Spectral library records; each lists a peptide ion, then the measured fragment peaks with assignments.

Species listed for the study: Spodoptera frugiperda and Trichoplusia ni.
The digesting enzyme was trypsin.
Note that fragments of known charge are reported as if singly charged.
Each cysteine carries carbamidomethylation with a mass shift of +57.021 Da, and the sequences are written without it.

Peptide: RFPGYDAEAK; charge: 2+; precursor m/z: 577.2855
110.07 [4]
112.09 [3] <imm R-NH3>
120.08 [3] <imm F>
129.10 [60] <y1-H2O+>
130.09 [42] <y1-NH3+>
136.08 [8] <imm Y>
141.10 [2]
147.11 [51] <y1+>
155.08 [7] <int. PG>
157.11 [8]
171.11 [8]
175.12 [5]
199.11 [4]
200.14 [12] <y2-H2O+>
201.09 [7] <int. AE>
201.12 [6] <y2-NH3+>
212.10 [7]
217.13 [3]
218.15 [63] <y2+>
238.12 [2]
259.16 [12]
276.18 [7] <a2+>
287.15 [7] <b2-NH3+>
295.14 [2]
297.19 [7]
304.18 [14] <b2+>
313.15 [4]
325.18 [9]
329.18 [11] <y3-H2O+>
347.19 [3] <y3+>
368.23 [5]
396.23 [4]
398.24 [4]
408.22 [3]
418.23 [14] <y4+>
433.17 [10] <int. PGYD>
458.25 [8] <b4+>
479.26 [3]
558.30 [3]
593.32 [6] <a5+>
621.31 [10] <b5+>
633.25 [3] <int. PGYDAE>
638.33 [6]
655.35 [50]
664.36 [7]
719.31 [12] <b6-NH3+>
726.39 [16]
736.34 [100] <b6+>
779.38 [6] <a7+>
790.35 [3] <b7-NH3+>
807.38 [43] <b7+>
850.39 [7] <y8+>
891.40 [7]
896.50 [4]
908.43 [53] <a8+>
919.40 [6] <b8-NH3+>
936.42 [74] <b8+>
953.52 [12]
962.45 [3]
979.46 [22] <a9+>
1007.46 [16] <b9+>
1025.47 [7]
1136.54 [4]
1153.56 [47] <precursor+>
Posterior probability: 0.99

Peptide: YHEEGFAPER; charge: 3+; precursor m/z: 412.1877
110.07 [53] <imm H>
112.09 [5] <imm R-NH3>
115.09 [4]
116.07 [6]
118.07 [5]
120.08 [90] <imm F>
129.10 [31]
130.09 [9]
136.08 [21] <imm Y>
146.06 [7]
147.11 [10]
156.08 [4]
158.09 [9] <y1-NH3+>
159.11 [7]
163.09 [5]
166.06 [7]
169.13 [7]
175.12 [79] <y1+>
177.10 [4]
185.17 [5]
187.11 [4]
187.14 [9]
197.13 [4]
199.11 [9] <int. PE-CO>
201.11 [44] <y3++>
215.14 [9]
227.10 [8] <int. PE>
233.13 [7]
258.16 [9]
267.11 [11] <int. HE>
272.17 [26]
274.19 [12]
275.64 [10]
276.17 [8]
284.10 [12]
286.15 [7] <y2-H2O+>
301.13 [35] <b2+>
304.16 [26] <y2+>
322.19 [4]
350.15 [4]
354.14 [5]
384.19 [10] <y3-NH3+>
401.21 [100] <y3+>
403.18 [6]
430.17 [14] <b3+>
472.25 [26] <y4+>
481.17 [6]
496.25 [7]
513.35 [8]
532.22 [5]
563.32 [7]
573.26 [5]
588.24 [5] <a5+>
611.36 [8]
616.24 [18] <b5+>
658.24 [12]
661.26 [7]
686.39 [8]
700.27 [4]
718.28 [6]
735.31 [16] <a6+>
763.30 [15] <b6+>
771.33 [8]
910.48 [8]
Posterior probability: 0.99

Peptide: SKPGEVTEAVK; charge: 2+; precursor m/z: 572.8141
110.07 [3]
127.09 [2] <int. PG-CO>
129.10 [100] <y1-H2O+>
130.09 [5] <y1-NH3+>
139.09 [1]
147.11 [8] <y1+>
155.08 [5] <int. PG>
171.11 [3] <int. AV>
175.12 [1]
198.12 [6] <b2-H2O+>
199.11 [2] <b2-NH3+>
216.13 [15] <b2+>
246.18 [3] <y2+>
254.15 [1]
284.12 [11] <int. PGE>
302.13 [3] <int. TEA>
317.22 [3] <y3+>
355.20 [3]
383.19 [9] <int. PGEV>
401.20 [3] <int. VTEA>
446.26 [3] <y4+>
466.23 [3]
484.24 [2] <int. PGEVT>
547.31 [7] <y5+>
569.26 [1]
577.26 [1]
587.27 [1]
595.27 [2]
613.28 [4] <int. PGEVTE>
646.38 [5] <y6+>
656.33 [2]
666.31 [4]
684.32 [11]
755.39 [2]
765.38 [1]
775.42 [4] <y7+>
783.39 [5]
832.44 [15] <y8+>
911.48 [3] <y9-H2O+>
929.49 [59] <y9+>
1057.59 [1] <y10+>
Posterior probability: 0.99

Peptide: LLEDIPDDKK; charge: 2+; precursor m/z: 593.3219
110.07 [94]
120.08 [78]
129.07 [11]
129.10 [79] <y1-H2O+>
130.09 [36] <y1-NH3+>
136.08 [64]
147.11 [49] <y1+>
155.12 [13]
171.08 [14]
175.07 [16]
175.12 [67]
182.13 [44]
183.11 [100]
185.06 [12]
188.07 [17]
189.09 [11]
199.18 [67] <a2+>
200.14 [52]
201.12 [14]
203.07 [13]
207.11 [17]
210.12 [14]
211.11 [32]
213.09 [13]
217.08 [11]
226.12 [12]
227.18 [24] <b2+>
228.13 [21]
233.10 [28]
240.13 [14]
244.13 [11]
257.16 [17]
258.14 [38]
261.09 [24]
275.17 [30]
275.21 [19] <y2+>
300.08 [11]
326.13 [16]
328.11 [17]
358.16 [16]
390.24 [12] <y3+>
404.26 [14]
450.25 [13]
456.21 [23]
479.26 [32]
488.24 [11] <y4-NH3+>
527.21 [14]
602.32 [51] <y5+>
637.34 [28]
642.32 [30]
646.32 [14]
680.34 [21]
715.40 [12] <y6+>
739.32 [13]
747.29 [16]
751.37 [23]
757.35 [13]
802.39 [15]
844.39 [14]
923.46 [13]
924.46 [19]
943.49 [13]
959.45 [36]
1057.46 [14]
Posterior probability: 0.99

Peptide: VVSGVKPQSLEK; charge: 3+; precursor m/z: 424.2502
110.07 [22]
120.08 [8]
124.04 [5]
129.10 [100] <y1-H2O+>
130.09 [18] <y1-NH3+>
136.08 [7]
143.12 [3]
145.06 [3]
147.11 [20] <y1+>
169.13 [7]
171.11 [4]
171.15 [67] <a2+>
173.13 [3]
175.12 [15]
199.14 [13] <b2+>
205.06 [4]
209.14 [3]
215.14 [9]
217.14 [4]
219.12 [4]
226.12 [12] <int. VSG-H2O>
228.17 [3]
237.14 [3]
240.13 [5]
243.13 [5]
244.13 [4] <int. VSG>
258.14 [10] <y2-H2O+>
272.17 [5]
276.16 [6] <y2+>
313.15 [7] <int. PQS>
318.15 [5]
358.20 [5]
408.22 [4]
426.23 [5] <int. PQSL>
432.20 [20]
457.29 [5]
476.27 [7] <y4+>
517.27 [3]
526.31 [3]
531.27 [8]
555.27 [6]
588.31 [4]
597.34 [5]
603.32 [6]
604.36 [21]
614.31 [5]
666.36 [6]
671.33 [8]
683.37 [5] <y6-H2O+>
684.37 [7]
694.40 [4]
701.38 [46] <y6+>
733.40 [5]
734.38 [3]
735.32 [7]
784.42 [3]
797.45 [3]
812.45 [3] <y7-NH3+>
829.48 [18] <y7+>
846.49 [5]
890.48 [3]
985.57 [4] <y9+>
1072.60 [19] <y10+>
1171.67 [3] <y11+>
Posterior probability: 0.99

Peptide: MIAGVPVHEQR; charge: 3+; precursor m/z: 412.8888
110.07 [19] <imm H>
112.09 [2] <imm R-NH3>
120.08 [13]
129.07 [2]
129.10 [14]
130.09 [5]
131.12 [36]
133.04 [3]
134.06 [4]
136.08 [7]
143.12 [2]
147.11 [9]
155.08 [2]
157.13 [10]
158.09 [2] <y1-NH3+>
169.13 [13]
172.12 [20]
175.12 [14] <y1+>
183.08 [2]
183.11 [4]
183.15 [6]
185.13 [3]
187.14 [10]
195.11 [2]
197.13 [6]
199.18 [2]
201.12 [3]
205.12 [4]
211.14 [5]
213.09 [2]
213.12 [2]
217.14 [34] <a2+>
219.15 [2]
226.16 [3]
231.10 [2]
241.08 [2]
241.63 [2]
242.15 [4] <int. IAG>
244.17 [16]
245.13 [3] <b2+>
246.13 [8]
257.09 [9]
272.17 [15]
274.12 [11]
303.18 [8] <y2+>
323.21 [5]
325.19 [2] <int. AGVP>
341.22 [100] <int. IAGV>
371.18 [3]
386.16 [3]
409.23 [5]
432.22 [4] <y3+>
510.24 [2]
551.36 [7]
565.32 [8]
569.28 [33] <y4+>
577.32 [3]
662.35 [2]
668.35 [9] <y5+>
678.33 [3]
748.37 [2] <y6-NH3+>
765.40 [47] <y6+>
805.40 [3]
906.41 [3]
Posterior probability: 0.99